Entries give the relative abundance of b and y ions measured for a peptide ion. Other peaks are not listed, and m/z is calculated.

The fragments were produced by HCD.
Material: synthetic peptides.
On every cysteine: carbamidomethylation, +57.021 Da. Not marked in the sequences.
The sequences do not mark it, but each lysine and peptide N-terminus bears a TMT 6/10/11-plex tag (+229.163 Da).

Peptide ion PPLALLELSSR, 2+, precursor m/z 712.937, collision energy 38
```text
{175.1190, 0.810} [y1]
{262.1510, 0.170} [y2]
{327.2230, 0.180} [b1]
{349.1830, 0.170} [y3]
{424.2757, 0.040} [b2]
{462.2671, 1.000} [y4]
{537.3598, 0.280} [b3]
{591.3097, 0.120} [y5]
{608.3969, 0.660} [b4]
{721.4810, 0.870} [b5]
{817.4778, 0.150} [y7]
{834.5651, 0.360} [b6]
{888.5149, 0.230} [y8]
{963.6076, 0.610} [b7]
{1001.5990, 0.080} [y9]
{1076.6917, 0.110} [b8]
{1098.6517, 0.790} [y10]
{1163.7238, 0.060} [b9]
```

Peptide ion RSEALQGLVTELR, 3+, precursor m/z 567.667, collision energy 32
```text
{175.1190, 0.260} [y1]
{193.6393, 0.020} [b1^2+]
{237.1553, 0.030} [b2^2+]
{288.2030, 0.980} [y2]
{301.6766, 0.180} [b3^2+]
{309.1845, 0.020} [y5^2+]
{337.1952, 0.120} [b4^2+]
{393.7372, 0.200} [b5^2+]
{394.2372, 0.050} [y7^2+]
{417.2456, 0.060} [y3]
{457.7665, 0.530} [b6^2+]
{458.2665, 0.200} [y8^2+]
{486.2772, 0.410} [b7^2+]
{518.2933, 0.380} [y4]
{542.8193, 0.570} [b8^2+]
{592.3535, 0.430} [b9^2+]
{602.3459, 0.030} [b3]
{617.3617, 0.420} [y5]
{642.8773, 0.250} [b10^2+]
{673.3831, 0.070} [b4]
{707.3986, 1.000} [b11^2+]
{730.4457, 0.110} [y6]
{763.9406, 0.090} [b12^2+]
{786.4671, 0.130} [b5]
{787.4672, 0.570} [y7]
{914.5257, 0.050} [b6]
{915.5258, 0.190} [y8]
{971.5472, 0.080} [b7]
{1028.6099, 0.030} [y9]
{1084.6312, 0.060} [b8]
{1099.6470, 0.040} [y10]
{1183.6996, 0.020} [b9]
{1228.6896, 0.020} [y11]
```

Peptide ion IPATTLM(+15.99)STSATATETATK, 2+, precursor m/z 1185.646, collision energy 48
```text
{343.2543, 1.000} [b1]
{376.2757, 0.430} [y1]
{440.3070, 0.080} [b2]
{477.3234, 0.320} [y2]
{511.3441, 0.140} [b3]
{548.3605, 0.200} [y3]
{612.3918, 0.080} [b4]
{649.4082, 0.220} [y4]
{713.4395, 0.140} [b5]
{778.4508, 0.100} [y5]
{826.5236, 0.090} [b6]
{879.4985, 0.070} [y6]
{950.5356, 0.090} [y7]
{1051.5833, 0.040} [y8]
{1122.6204, 0.060} [y9]
{1209.6525, 0.050} [y10]
```

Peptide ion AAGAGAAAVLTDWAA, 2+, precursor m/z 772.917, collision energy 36
```text
{161.0921, 0.020} [y2]
{301.2073, 0.060} [b1]
{347.1714, 0.020} [y3]
{372.2444, 0.060} [b2]
{429.2659, 0.030} [b3]
{500.3030, 0.090} [b4]
{557.3245, 0.090} [b5]
{628.3616, 0.320} [b6]
{699.3987, 0.400} [b7]
{770.4358, 1.000} [b8]
{869.5042, 0.560} [b9]
{982.5883, 0.120} [b10]
{1083.6360, 0.040} [b11]
{1198.6630, 0.290} [b12]
```

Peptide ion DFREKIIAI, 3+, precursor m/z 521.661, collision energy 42
```text
{132.1019, 0.150} [y1]
{203.1390, 0.150} [y2]
{324.6870, 0.060} [b3^2+]
{345.1971, 1.000} [b1]
{389.2083, 0.040} [b4^2+]
{492.2656, 0.120} [b2]
{536.3580, 0.010} [y7^2+]
{567.8372, 0.050} [b5^2+]
{609.8922, 0.690} [y8^2+]
{624.3793, 0.090} [b6^2+]
{680.9213, 0.030} [b7^2+]
{716.4398, 0.010} [b8^2+]
{777.4092, 0.050} [b4]
{786.5651, 0.020} [y5]
```

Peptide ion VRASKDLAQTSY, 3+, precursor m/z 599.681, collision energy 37
```text
{182.0812, 0.867} [y1]
{269.1132, 0.373} [y2]
{329.2386, 0.067} [b1]
{558.3505, 1.000} [b6^2+]
{614.8925, 0.267} [b7^2+]
{650.4111, 0.613} [b8^2+]
{714.4404, 0.947} [b9^2+]
{764.9642, 0.133} [b10^2+]
```

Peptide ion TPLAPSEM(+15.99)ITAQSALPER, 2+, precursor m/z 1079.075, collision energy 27
```text
{175.1190, 0.110} [y1]
{331.2179, 1.000} [b1]
{401.2143, 0.200} [y3]
{514.2984, 0.040} [y4]
{541.3547, 0.210} [b3]
{585.3355, 0.020} [y5]
{612.3918, 0.690} [b4]
{672.3675, 0.040} [y6]
{773.3825, 0.090} [y14^2+]
{796.4766, 0.010} [b6]
{800.4261, 0.020} [y7]
{808.9011, 0.030} [y15^2+]
{871.4632, 0.040} [y8]
{913.9695, 0.330} [y17^2+]
{925.5192, 0.040} [b7]
{972.5109, 0.050} [y9]
{1072.5546, 0.010} [b8]
{1085.5950, 0.030} [y10]
{1185.6387, 0.010} [b9]
{1232.6304, 0.020} [y11]
{1357.7235, 0.010} [b11]
{1545.7577, 0.140} [y14]
{1616.7948, 0.020} [y15]
{1756.9353, 0.020} [b15]
{1826.9316, 0.070} [y17]
```

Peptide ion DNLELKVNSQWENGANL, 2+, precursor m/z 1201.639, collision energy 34
```text
{246.1448, 0.110} [y2]
{345.1971, 0.732} [b1]
{459.2401, 0.402} [b2]
{572.3242, 0.293} [b3]
{692.9136, 0.524} [b8^2+]
{701.3668, 0.708} [b4]
{736.4297, 0.366} [b9^2+]
{800.4590, 1.000} [b10^2+]
{814.4508, 0.329} [b5]
{893.4986, 0.439} [b11^2+]
{958.0199, 0.805} [b12^2+]
{1015.0414, 0.207} [b13^2+]
{1043.5521, 0.244} [b14^2+]
{1079.0707, 0.110} [b15^2+]
{1136.0922, 0.085} [b16^2+]
{1171.7087, 0.354} [b6]
{1270.7771, 0.207} [b7]
{1384.8201, 0.085} [b8]
{1471.8521, 0.110} [b9]
{1599.9106, 0.073} [b10]
```

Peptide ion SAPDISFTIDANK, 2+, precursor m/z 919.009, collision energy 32
```text
{317.2022, 0.470} [b1]
{376.2757, 0.280} [y1]
{388.2393, 0.930} [b2]
{485.2921, 0.020} [b3]
{490.3187, 0.220} [y2]
{561.3558, 1.000} [y3]
{600.3190, 1.000} [b4]
{676.3827, 0.360} [y4]
{713.4031, 0.250} [b5]
{725.3930, 0.030} [y11^2+]
{760.9116, 0.030} [y12^2+]
{789.4668, 0.180} [y5]
{800.4351, 0.200} [b6]
{890.5145, 0.290} [y6]
{947.5035, 0.130} [b7]
{1037.5829, 0.170} [y7]
{1048.5513, 0.130} [b8]
{1124.6149, 0.340} [y8]
{1161.6353, 0.090} [b9]
{1237.6990, 0.380} [y9]
{1276.6622, 0.420} [b10]
{1347.6993, 0.060} [b11]
{1352.7260, 0.050} [y10]
{1449.7787, 0.530} [y11]
{1461.7423, 0.070} [b12]
{1520.8158, 0.110} [y12]
```

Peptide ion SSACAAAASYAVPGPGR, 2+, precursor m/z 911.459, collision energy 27
```text
{175.1190, 0.050} [y1]
{317.2022, 0.120} [b1]
{329.1932, 0.050} [y3]
{386.2146, 0.040} [y4]
{404.2343, 0.110} [b2]
{475.2714, 0.170} [b3]
{483.2674, 1.000} [y5]
{582.3358, 0.110} [y6]
{635.3020, 0.120} [b4]
{653.3729, 0.080} [y7]
{706.3391, 0.160} [b5]
{777.3763, 0.200} [b6]
{816.4363, 0.060} [y8]
{848.4134, 0.180} [b7]
{903.4683, 0.210} [y9]
{919.4505, 0.200} [b8]
{974.5054, 0.150} [y10]
{1006.4825, 0.090} [b9]
{1045.5425, 0.160} [y11]
{1116.5796, 0.110} [y12]
{1169.5459, 0.050} [b10]
{1187.6167, 0.090} [y13]
{1240.5830, 0.180} [b11]
{1339.6514, 0.400} [b12]
{1418.6846, 0.050} [y15]
{1505.7166, 0.060} [y16]
```

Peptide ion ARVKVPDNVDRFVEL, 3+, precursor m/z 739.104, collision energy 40
```text
{132.1019, 0.150} [y1]
{229.1579, 0.050} [b2^2+]
{301.2073, 0.220} [b1]
{457.3084, 0.430} [b2]
{506.8552, 0.280} [b5^2+]
{612.8951, 1.000} [b7^2+]
{663.3824, 0.740} [y5]
{669.9165, 0.360} [b8^2+]
{719.4507, 0.140} [b9^2+]
{776.9642, 0.720} [b10^2+]
{778.4094, 0.120} [y6]
{877.4778, 0.090} [y7]
{880.0012, 0.060} [y13^2+]
{991.5208, 0.700} [y8]
{1203.6005, 0.340} [y10]
{1302.6688, 0.080} [y11]
```

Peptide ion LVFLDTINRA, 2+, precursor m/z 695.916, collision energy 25
```text
{343.2543, 0.250} [b1]
{360.1990, 0.010} [y3]
{442.3227, 0.220} [b2]
{473.2831, 0.020} [y4]
{574.3307, 1.000} [y5]
{589.3911, 0.080} [b3]
{651.3926, 0.390} [b9^2+]
{689.3577, 0.080} [y6]
{702.4752, 0.080} [b4]
{802.4418, 0.050} [y7]
{817.5021, 0.820} [b5]
{918.5498, 0.060} [b6]
{949.5101, 0.170} [y8]
{1031.6338, 0.040} [b7]
{1048.5786, 0.170} [y9]
{1145.6768, 0.010} [b8]
```